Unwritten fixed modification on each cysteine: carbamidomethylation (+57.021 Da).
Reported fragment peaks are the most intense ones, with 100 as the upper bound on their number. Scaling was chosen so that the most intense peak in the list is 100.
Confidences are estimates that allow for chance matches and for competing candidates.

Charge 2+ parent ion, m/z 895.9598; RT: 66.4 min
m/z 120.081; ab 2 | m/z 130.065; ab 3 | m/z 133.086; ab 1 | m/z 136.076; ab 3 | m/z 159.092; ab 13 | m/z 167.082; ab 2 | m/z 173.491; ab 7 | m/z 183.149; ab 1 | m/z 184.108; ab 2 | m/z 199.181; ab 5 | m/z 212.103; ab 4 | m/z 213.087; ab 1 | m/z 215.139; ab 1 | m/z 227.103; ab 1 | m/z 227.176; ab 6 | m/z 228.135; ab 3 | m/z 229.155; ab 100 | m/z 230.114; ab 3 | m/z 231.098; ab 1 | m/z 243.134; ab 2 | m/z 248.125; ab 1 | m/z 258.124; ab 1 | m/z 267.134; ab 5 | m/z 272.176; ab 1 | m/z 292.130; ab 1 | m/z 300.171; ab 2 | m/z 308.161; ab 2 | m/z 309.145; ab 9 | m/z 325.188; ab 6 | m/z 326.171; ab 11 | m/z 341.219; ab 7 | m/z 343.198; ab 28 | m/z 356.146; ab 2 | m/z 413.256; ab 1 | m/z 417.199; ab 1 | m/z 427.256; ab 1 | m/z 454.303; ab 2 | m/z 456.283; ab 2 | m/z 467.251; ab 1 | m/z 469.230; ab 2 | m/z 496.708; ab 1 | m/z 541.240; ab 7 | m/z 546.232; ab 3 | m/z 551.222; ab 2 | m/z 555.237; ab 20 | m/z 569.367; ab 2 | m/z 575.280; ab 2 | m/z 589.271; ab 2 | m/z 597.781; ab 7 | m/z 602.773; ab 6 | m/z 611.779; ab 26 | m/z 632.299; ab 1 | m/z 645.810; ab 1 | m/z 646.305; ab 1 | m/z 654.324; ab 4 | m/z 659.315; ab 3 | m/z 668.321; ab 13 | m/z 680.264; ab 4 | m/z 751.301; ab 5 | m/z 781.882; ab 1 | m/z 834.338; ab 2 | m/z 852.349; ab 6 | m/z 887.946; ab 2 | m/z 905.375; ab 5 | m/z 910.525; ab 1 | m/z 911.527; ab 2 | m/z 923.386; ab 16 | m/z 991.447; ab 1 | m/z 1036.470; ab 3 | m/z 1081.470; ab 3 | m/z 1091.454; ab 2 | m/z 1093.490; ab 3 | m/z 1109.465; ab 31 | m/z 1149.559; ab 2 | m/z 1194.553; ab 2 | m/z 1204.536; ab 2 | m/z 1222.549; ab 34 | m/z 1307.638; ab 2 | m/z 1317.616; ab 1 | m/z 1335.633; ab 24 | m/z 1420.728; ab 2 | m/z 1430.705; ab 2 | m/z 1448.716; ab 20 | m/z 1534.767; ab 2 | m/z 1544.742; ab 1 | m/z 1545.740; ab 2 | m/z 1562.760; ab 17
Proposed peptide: GGPSDHEATAWILINPL [99%]
Modifications: none | Molecular formula: C81H123N21O25 | Error: +2.9 ppm | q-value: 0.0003 | Source protein: Insulin-like growth factor-binding protein-like 1 (IGFBPL1, Q8WX77) | Protein positions: 217-233 | Measured neutral mass: 1789.905 Da | Residues the ladder does not order: G1-P3, S4-H6, P16-L17
Peak identities: y2 (229.155), b12 (1222.549), b11 (1109.465), y3 (343.198), b12(2+) (611.779), b13 (1335.633), b11(2+) (555.237), b14 (1448.716), b15 (1562.760), b10 (923.386), immonium W (159.092), b13(2+) (668.321), y3-NH3 (326.171), internal-LIN (341.219), y3-H2O (325.188), internal-IL (227.176), b12-H2O(2+) (602.773), b9 (852.349), b8 (751.301), internal-IL-CO (199.181), b10-H2O (905.375), b7 (680.264), b3 (212.103), b11-H2O(2+) (546.232), b13-H2O(2+) (659.315), internal-IN (228.135), a11 (1081.470), b11-H2O (1091.454), b15-NH3 (1545.740), b9-H2O (834.338), a12 (1194.553), a13 (1307.638), y5 (569.367), a3 (184.108), b12-H2O (1204.536), internal-WI (300.171), a14 (1420.728), a15 (1534.767), internal-ILIN (454.303), b14-H2O (1430.705), y4 (456.283), b6 (551.222), internal-AW (258.124), internal-WI-CO (272.176), b15-H2O (1544.742), b13-H2O (1317.616), b15(2+) (781.882), internal-WIL (413.256)

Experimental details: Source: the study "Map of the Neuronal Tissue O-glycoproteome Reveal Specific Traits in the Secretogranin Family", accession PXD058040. Sample: Homo sapiens. Conditions of this sample: strain: SH-SY5Y; material: conditioned culture medium (secretome); genotype: wild type; medium: serum-free RPMI. Enzyme: trypsin. Spectra from Orbitrap Fusion, fragmentation method HCD.